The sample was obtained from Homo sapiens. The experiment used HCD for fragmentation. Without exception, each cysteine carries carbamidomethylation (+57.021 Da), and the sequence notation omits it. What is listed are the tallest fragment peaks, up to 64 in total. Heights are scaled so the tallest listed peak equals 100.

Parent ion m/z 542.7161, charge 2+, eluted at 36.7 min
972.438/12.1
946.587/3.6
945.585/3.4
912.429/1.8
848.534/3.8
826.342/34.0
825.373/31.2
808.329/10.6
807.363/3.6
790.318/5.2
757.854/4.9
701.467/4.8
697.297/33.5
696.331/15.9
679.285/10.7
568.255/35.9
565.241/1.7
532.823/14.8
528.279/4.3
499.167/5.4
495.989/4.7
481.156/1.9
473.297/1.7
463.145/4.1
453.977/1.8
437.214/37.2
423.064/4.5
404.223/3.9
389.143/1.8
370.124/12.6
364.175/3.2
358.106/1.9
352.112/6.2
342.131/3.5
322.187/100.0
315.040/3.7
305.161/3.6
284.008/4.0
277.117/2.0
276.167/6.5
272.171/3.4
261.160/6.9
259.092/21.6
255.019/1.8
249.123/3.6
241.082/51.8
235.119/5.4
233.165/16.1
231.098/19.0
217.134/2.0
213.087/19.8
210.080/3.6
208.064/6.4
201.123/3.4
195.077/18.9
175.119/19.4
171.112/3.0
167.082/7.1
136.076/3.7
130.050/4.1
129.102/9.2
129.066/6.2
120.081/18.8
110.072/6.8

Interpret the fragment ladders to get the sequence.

The 2+ precursor at m/z 542.7161 corresponds to a neutral mass of 1083.418 Da.

y series, read from the C-terminus, beginning at water plus a proton (19.018):
y1 175.119: +156.101 = R
y2 322.187: +147.068 = F
y3 437.214: +115.027 = D
y4 568.255: +131.041 = M
y5 697.297: +129.042 = E
y6 826.342: +129.045 = E
Going from the last y ion to the whole peptide (MH+): 258.08 = possibly E + E

These steps get as far as (258.08 Da)EEMDFR, leaving the gaps open.

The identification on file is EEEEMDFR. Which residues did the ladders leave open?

Gap 258.08 -> EE (258.085)
Calculated mass 1083.418 Da; observed 1083.418 Da.

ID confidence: 0.99
Fragment ions:
* 120.081 = immonium F
* 175.119 = y(1)
* 231.098 = a(2)
* 241.082 = b(2)-H2O
* 259.092 = b(2)
* 305.161 = y(2)-NH3
* 322.187 = y(2)
* 370.124 = b(3)-H2O
* 437.214 = y(3)
* 499.167 = b(4)-H2O
* 568.255 = y(4)
* 679.285 = y(5)-H2O
* 697.297 = y(5)
* 808.329 = y(6)-H2O
* 826.342 = y(6)